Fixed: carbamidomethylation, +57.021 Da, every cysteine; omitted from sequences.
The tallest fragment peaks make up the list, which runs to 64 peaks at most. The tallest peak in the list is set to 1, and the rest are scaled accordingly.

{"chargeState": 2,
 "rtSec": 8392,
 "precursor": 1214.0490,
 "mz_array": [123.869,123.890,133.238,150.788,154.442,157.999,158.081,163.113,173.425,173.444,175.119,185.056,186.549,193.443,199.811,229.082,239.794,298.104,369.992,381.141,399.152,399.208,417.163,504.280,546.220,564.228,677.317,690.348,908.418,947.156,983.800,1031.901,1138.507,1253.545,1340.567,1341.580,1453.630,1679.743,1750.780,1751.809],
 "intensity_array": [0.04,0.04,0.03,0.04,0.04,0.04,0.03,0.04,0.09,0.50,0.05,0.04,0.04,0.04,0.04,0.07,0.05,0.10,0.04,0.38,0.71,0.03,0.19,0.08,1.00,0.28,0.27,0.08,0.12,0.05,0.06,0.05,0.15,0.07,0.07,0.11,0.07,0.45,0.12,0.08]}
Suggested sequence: [Acetyl]-ADSTFLAPELSDTESMGEETVR
Reliability: 0.99
Mods: acetylation on the N-terminus | Calculated monoisotopic mass: 2426.0795 Da | Precursor mass error: +1.6 ppm | Share of listed intensity explained: 69% | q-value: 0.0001 | Protein's organism: Mus musculus | Order not shown by the fragments: A1-D2, S3-T4, P8-E9, T13-E14, S15-M16, G17-E18, E19-V21
Marked peaks: 175.119 y1, 229.082 b2, 298.104 b3-H2O, 399.152 b4-H2O, 417.163 b4, 504.280 y4, 546.220 b5-H2O, 564.228 b5, 677.317 b6, 690.348 y6, 908.418 y8, 1138.507 y10, 1253.545 y11, 1340.567 y12, 1341.580 y12 M+1, 1453.630 y13, 1679.743 y15, 1750.780 y16

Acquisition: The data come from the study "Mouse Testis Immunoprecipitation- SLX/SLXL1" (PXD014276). The sample was obtained from Mus musculus. Experimental condition: material: testis lysate; treatment: SLX/SLXL1 antibody immunoprecipitation. Proteins were digested with trypsin. Peptides were fragmented with HCD.